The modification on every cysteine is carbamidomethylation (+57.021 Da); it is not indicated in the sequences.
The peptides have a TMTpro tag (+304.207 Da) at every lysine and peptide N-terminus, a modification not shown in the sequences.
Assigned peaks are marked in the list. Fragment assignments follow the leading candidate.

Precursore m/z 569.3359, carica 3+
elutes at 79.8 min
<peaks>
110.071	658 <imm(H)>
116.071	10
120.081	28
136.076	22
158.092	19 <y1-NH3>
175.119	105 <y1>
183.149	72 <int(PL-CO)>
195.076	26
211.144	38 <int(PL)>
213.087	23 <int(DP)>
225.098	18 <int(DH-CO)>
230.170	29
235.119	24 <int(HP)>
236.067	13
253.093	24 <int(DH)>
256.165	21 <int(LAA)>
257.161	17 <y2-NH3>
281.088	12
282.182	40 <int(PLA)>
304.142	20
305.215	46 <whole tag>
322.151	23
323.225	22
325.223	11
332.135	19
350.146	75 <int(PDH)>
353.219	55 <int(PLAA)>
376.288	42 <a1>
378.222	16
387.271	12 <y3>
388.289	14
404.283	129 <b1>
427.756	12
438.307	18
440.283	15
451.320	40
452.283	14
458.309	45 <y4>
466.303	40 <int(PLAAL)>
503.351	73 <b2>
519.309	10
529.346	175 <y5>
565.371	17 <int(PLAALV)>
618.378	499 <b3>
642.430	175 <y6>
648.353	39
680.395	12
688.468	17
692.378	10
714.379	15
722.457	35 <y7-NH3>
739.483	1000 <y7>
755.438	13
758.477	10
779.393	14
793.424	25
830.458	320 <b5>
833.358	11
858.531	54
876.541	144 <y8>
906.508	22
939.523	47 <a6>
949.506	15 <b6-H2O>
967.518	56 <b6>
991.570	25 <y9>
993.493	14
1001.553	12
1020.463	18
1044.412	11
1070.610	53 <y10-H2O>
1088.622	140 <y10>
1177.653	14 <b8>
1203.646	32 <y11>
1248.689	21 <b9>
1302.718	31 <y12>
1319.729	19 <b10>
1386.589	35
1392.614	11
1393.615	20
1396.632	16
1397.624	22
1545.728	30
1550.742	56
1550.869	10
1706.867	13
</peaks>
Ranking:
#1 VVDPDHPLAALVR (0.99)
Modifications: only the fixed ones; Chemical formula: C71[13C]7H129N19[15N]2O21; Calculated monoisotopic mass: 1704.9847 Da; Precursor error: +0.7 ppm; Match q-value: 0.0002; Protein match: Splicing factor, suppressor of white-apricot homolog (Sfswap, D3ZTQ1); Residues: 319-331

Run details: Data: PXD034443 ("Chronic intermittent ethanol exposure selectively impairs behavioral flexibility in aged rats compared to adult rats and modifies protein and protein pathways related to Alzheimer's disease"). This one is from Rattus norvegicus. Experimental condition: material: hippocampus; time: young adult (8 weeks old at start); tmt mix: ethanol gavage and water gavage rats; fraction: 7. Peptides were produced with trypsin as the protease. The peptides were measured on Q Exactive HF.